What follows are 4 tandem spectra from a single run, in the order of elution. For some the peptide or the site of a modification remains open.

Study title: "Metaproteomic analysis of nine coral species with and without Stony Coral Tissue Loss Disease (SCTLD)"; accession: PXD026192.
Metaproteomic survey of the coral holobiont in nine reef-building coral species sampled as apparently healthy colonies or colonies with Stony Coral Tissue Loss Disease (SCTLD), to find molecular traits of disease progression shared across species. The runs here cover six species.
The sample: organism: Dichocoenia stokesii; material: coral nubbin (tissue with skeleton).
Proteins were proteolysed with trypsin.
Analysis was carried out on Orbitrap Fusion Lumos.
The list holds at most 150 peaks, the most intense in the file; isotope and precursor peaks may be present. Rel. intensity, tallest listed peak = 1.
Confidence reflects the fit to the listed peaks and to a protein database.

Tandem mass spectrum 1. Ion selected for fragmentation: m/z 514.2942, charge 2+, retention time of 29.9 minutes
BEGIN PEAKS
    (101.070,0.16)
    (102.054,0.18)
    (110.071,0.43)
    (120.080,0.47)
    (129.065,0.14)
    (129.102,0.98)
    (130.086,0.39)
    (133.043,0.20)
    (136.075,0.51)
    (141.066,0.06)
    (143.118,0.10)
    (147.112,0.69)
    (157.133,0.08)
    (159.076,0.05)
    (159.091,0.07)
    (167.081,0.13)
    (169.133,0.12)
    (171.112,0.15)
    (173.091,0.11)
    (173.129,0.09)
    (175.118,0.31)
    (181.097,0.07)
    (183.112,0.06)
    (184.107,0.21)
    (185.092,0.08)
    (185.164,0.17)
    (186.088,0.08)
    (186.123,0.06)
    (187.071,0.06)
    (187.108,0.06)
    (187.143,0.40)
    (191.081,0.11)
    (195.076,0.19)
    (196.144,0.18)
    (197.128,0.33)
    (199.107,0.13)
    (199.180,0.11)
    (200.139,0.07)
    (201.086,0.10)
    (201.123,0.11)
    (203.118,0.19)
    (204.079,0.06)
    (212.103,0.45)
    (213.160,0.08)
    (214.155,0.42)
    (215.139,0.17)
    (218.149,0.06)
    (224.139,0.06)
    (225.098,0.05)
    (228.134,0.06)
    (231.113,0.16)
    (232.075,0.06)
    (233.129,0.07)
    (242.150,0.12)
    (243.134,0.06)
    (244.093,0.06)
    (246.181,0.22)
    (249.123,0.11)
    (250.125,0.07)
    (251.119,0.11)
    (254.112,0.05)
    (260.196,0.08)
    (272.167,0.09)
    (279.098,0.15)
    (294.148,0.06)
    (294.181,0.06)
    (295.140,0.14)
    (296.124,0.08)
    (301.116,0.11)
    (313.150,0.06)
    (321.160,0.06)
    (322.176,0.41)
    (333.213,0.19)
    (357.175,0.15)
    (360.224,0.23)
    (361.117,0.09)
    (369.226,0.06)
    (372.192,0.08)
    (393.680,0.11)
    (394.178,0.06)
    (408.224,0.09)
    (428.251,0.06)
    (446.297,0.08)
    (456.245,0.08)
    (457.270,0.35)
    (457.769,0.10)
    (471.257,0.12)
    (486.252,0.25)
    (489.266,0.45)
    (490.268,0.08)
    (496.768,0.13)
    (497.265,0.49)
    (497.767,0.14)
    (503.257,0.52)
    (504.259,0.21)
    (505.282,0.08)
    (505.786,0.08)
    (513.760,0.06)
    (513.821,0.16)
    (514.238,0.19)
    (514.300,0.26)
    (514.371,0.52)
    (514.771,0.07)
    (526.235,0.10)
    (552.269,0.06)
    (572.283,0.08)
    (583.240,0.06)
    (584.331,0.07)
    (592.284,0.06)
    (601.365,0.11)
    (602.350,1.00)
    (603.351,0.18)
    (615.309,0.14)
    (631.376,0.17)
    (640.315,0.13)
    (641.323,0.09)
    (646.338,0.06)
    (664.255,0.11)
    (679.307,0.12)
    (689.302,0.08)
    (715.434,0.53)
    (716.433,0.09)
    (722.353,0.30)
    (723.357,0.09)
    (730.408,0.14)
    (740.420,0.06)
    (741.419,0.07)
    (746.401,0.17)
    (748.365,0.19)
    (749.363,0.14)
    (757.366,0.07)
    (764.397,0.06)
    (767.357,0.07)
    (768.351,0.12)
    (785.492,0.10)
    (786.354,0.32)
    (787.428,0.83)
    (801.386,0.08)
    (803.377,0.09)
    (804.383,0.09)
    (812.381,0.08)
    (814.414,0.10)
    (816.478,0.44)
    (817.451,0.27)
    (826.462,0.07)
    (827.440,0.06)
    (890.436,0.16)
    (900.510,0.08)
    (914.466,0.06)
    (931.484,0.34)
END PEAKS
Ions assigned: 147.112 is y1, 246.181 is y2, 360.224 is y3, 489.266 is y4, 602.350 is y5, 715.434 is y6, 816.478 is y7, 457.270 is y8(2+), 212.103 is b2, 313.150 is b3, 129.102 is y1-H2O, 130.086 is y1-NH3, 471.257 is y4-H2O, 195.076 is b2-NH3, 295.140 is b3-H2O, 296.124 is b3-NH3, 408.224 is b4-H2O, 764.397 is b7-H2O, 184.107 is a2, 505.282 is p-H2O(2+), 357.175 is int IEN, 456.245 is int IENV, 102.054 is immonium E, 457.769 is y8(2+) 13C, 490.268 is y4 13C, 505.786 is p-H2O(2+) 13C, 603.351 is y5 13C, 716.433 is y6 13C
Suggested sequence: NPTIIENVK
Confidence: 99%
Modified residues: none; Residues whose order the peaks leave open: none

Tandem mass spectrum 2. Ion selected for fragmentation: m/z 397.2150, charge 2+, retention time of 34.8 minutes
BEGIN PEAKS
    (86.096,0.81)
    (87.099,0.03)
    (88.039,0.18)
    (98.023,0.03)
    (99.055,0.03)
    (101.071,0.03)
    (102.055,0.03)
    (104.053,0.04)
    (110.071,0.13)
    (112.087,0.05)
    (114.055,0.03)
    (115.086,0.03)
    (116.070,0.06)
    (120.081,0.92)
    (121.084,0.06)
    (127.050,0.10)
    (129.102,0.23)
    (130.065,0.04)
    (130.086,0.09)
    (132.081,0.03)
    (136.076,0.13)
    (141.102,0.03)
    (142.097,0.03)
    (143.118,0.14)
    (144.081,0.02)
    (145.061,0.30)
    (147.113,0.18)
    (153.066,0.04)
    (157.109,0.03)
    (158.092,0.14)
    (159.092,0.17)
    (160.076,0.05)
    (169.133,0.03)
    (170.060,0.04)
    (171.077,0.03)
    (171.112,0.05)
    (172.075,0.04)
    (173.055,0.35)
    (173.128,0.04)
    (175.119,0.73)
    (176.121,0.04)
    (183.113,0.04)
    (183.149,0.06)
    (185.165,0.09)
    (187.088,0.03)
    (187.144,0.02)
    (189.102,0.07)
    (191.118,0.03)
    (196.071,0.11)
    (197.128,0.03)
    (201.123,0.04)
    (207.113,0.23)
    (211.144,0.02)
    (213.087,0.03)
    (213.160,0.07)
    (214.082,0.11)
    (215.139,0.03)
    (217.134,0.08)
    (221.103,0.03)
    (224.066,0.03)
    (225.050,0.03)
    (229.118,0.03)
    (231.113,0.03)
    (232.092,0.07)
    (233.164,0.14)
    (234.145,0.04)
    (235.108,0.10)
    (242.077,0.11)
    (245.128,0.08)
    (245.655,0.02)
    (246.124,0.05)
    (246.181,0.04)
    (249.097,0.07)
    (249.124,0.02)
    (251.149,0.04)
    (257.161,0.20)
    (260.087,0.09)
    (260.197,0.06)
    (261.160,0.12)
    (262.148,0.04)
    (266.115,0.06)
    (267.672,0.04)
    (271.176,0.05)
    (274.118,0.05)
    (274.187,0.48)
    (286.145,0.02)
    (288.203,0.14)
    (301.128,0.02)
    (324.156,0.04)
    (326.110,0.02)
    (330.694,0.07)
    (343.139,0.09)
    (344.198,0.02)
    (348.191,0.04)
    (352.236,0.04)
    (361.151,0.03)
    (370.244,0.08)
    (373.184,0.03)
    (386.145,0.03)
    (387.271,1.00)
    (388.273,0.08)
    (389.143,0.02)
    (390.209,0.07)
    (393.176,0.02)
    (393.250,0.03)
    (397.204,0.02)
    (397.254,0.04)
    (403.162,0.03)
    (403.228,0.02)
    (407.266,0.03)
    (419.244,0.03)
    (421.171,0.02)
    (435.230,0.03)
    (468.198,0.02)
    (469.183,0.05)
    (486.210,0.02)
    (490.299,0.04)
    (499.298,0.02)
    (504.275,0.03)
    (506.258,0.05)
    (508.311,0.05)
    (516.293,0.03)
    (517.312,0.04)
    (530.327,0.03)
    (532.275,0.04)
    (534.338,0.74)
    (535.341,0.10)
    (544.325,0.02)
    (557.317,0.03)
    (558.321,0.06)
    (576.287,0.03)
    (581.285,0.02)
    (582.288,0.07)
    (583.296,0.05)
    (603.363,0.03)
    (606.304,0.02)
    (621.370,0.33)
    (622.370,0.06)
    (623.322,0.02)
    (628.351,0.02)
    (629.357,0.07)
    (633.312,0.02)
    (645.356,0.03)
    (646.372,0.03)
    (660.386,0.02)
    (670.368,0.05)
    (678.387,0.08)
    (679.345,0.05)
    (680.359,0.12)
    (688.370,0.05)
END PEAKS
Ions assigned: 175.119 is y1, 274.187 is y2, 387.271 is y3, 534.338 is y4, 267.672 is y4(2+), 621.370 is y5, 678.387 is y6, 173.055 is b2, 260.087 is b3, 157.109 is y1-H2O, 158.092 is y1-NH3, 257.161 is y2-NH3, 370.244 is y3-NH3, 517.312 is y4-NH3, 603.363 is y5-H2O, 660.386 is y6-H2O, 330.694 is y6-H2O(2+), 242.077 is b3-H2O, 389.143 is b4-H2O, 88.039 is a1, 145.061 is a2, 232.092 is a3, 185.165 is int LV-CO, 207.113 is int SF-CO, 213.160 is int LV, 233.164 is int FL-CO, 235.108 is int SF, 261.160 is int FL, 348.191 is int SFL, 86.096 is immonium L/I, 112.087 is immonium R-NH3, 120.081 is immonium F, 87.099 is immonium L/I 13C, 121.084 is immonium F 13C, 176.121 is y1 13C, 388.273 is y3 13C, 535.341 is y4 13C, 622.370 is y5 13C
Suggested sequence: DGSFLVR
Confidence: 90%
Modified residues: none; Residues whose order the peaks leave open: none

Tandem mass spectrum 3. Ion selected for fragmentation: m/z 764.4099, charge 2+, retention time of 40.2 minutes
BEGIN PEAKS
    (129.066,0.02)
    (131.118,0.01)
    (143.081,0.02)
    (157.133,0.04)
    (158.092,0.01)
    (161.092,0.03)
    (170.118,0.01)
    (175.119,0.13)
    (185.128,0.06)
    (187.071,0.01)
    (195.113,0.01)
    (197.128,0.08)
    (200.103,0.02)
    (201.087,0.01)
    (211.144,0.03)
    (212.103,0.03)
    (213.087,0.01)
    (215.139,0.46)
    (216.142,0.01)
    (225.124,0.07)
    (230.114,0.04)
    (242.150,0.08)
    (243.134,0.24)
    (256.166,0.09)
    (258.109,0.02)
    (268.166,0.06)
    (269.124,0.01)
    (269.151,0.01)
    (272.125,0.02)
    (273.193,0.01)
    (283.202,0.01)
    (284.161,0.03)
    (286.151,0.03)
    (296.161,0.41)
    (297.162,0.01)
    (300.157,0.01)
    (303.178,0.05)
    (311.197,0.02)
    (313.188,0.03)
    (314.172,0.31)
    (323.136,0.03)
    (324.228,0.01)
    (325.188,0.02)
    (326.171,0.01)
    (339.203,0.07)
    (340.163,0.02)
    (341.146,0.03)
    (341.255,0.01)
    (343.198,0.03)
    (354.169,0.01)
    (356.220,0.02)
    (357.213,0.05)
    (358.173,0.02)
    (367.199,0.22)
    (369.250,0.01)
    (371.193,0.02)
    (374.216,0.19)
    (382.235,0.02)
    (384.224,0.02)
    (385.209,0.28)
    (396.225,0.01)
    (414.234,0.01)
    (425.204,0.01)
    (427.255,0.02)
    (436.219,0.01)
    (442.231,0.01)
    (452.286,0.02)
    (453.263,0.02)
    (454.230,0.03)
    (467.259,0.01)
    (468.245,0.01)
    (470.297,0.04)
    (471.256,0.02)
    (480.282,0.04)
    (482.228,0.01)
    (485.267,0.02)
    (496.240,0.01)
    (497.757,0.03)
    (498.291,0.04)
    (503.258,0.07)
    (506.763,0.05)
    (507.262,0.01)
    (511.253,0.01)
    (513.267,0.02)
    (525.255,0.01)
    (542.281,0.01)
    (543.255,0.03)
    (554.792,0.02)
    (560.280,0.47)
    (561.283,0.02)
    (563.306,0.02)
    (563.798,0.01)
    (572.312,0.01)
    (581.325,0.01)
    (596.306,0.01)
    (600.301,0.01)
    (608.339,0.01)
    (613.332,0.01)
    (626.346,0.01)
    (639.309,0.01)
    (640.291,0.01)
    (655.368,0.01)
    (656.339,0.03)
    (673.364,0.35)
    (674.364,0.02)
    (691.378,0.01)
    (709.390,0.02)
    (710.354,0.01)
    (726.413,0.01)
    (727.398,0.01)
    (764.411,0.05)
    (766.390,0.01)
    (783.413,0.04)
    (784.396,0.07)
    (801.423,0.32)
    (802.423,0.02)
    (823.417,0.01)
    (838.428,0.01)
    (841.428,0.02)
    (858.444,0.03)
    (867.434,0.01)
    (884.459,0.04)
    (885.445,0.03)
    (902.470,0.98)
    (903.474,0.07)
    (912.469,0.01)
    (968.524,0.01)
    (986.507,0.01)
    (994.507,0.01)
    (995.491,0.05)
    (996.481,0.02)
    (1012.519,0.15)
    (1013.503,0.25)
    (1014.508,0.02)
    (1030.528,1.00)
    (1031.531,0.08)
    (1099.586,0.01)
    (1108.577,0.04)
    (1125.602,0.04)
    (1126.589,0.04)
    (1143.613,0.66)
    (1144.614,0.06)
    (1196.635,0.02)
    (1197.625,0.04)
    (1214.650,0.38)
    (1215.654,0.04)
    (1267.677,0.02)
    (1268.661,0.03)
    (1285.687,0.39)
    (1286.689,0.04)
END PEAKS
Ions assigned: 175.119 is y1, 902.470 is y7, 1143.613 is y9, 572.312 is y9(2+), 1214.650 is y10, 1285.687 is y11, 243.134 is b2, 314.172 is b3, 385.209 is b4, 513.267 is b5, 626.346 is b6, 1197.625 is b11, 158.092 is y1-NH3, 884.459 is y7-H2O, 885.445 is y7-NH3, 1125.602 is y9-H2O, 1126.589 is y9-NH3, 563.306 is y9-H2O(2+), 563.798 is y9-NH3(2+), 1196.635 is y10-H2O, 1267.677 is y11-H2O, 1268.661 is y11-NH3, 691.378 is y12-NH3(2+), 225.124 is b2-H2O, 296.161 is b3-H2O, 367.199 is b4-H2O, 496.240 is b5-NH3, 608.339 is b6-H2O, 215.139 is a2, 357.213 is a4, 764.411 is p(2+), 143.081 is int AA, 157.133 is int LA-CO, 185.128 is int LA, 200.103 is int AQ, 201.087 is int EA, 242.150 is int QL, 256.166 is int LAA, 313.188 is int AQL, 384.224 is int LAAQ, 216.142 is a2 13C, 297.162 is b3-H2O 13C, 903.474 is y7 13C, 1144.614 is y9 13C, 1215.654 is y10 13C, 1286.689 is y11 13C
Suggested sequence: ELAAQLNEEAKRR
Confidence: 60%

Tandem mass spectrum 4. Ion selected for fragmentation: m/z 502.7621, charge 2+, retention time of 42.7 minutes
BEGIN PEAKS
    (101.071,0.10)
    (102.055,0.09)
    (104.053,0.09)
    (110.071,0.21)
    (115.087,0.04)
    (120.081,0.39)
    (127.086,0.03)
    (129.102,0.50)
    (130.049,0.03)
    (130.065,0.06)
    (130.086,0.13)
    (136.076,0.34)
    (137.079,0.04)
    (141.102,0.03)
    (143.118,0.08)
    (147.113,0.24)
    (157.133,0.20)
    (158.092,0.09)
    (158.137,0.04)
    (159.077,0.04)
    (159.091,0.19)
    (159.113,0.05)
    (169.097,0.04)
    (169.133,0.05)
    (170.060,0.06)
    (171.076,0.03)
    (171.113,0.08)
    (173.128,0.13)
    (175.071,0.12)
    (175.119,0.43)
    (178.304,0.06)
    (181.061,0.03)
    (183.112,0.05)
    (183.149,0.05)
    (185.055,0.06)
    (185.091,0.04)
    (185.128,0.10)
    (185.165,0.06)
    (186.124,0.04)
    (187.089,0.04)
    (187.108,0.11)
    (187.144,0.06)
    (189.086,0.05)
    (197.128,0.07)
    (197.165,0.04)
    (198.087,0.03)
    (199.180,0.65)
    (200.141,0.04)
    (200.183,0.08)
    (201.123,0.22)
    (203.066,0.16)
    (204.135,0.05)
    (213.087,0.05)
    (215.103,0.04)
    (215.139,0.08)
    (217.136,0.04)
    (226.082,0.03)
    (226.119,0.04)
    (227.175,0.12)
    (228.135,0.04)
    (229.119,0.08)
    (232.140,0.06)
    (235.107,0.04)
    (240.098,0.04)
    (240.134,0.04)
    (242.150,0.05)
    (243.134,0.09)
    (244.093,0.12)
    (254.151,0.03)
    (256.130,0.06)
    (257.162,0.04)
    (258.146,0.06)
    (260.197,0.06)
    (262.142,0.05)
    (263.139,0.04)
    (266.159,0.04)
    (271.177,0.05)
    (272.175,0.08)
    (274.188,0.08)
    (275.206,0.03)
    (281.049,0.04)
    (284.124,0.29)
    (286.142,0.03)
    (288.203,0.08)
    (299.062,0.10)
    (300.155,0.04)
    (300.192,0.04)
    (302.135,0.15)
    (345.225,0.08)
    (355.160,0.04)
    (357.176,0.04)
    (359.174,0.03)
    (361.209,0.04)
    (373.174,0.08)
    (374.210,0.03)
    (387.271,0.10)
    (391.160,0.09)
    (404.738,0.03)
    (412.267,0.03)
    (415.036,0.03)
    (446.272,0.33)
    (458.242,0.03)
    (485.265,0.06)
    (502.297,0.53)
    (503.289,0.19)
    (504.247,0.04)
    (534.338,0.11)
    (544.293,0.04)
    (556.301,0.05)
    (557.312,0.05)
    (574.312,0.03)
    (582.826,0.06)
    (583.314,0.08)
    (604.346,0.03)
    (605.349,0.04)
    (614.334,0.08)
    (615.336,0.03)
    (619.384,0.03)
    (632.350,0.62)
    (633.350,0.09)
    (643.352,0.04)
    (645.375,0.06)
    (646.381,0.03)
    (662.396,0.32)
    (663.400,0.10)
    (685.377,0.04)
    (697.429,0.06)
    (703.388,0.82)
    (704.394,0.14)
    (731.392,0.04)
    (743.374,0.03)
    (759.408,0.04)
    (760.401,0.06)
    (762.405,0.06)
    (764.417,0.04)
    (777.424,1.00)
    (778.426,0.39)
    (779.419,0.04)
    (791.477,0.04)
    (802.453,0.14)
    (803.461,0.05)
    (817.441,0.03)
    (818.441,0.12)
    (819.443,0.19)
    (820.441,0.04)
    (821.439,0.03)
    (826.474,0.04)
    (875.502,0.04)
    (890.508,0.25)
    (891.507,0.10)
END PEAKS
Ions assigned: 175.119 is y1, 232.140 is y2, 345.225 is y3, 446.272 is y4, 632.350 is y5, 703.388 is y6, 802.453 is y7, 203.066 is b2, 302.135 is b3, 373.174 is b4, 158.092 is y1-NH3, 685.377 is y6-H2O, 185.055 is b2-H2O, 284.124 is b3-H2O, 355.160 is b4-H2O, 175.071 is a2, 240.134 is int SVA-H2O, 258.146 is int SVA, 359.174 is int AWT, 458.242 is int VAWT, 159.091 is immonium W, 633.350 is y5 13C, 704.394 is y6 13C, 803.461 is y7 13C
Suggested sequence: DSVAWTLGR
Confidence: 98%
Modified residues: none; Residues whose order the peaks leave open: D1-S2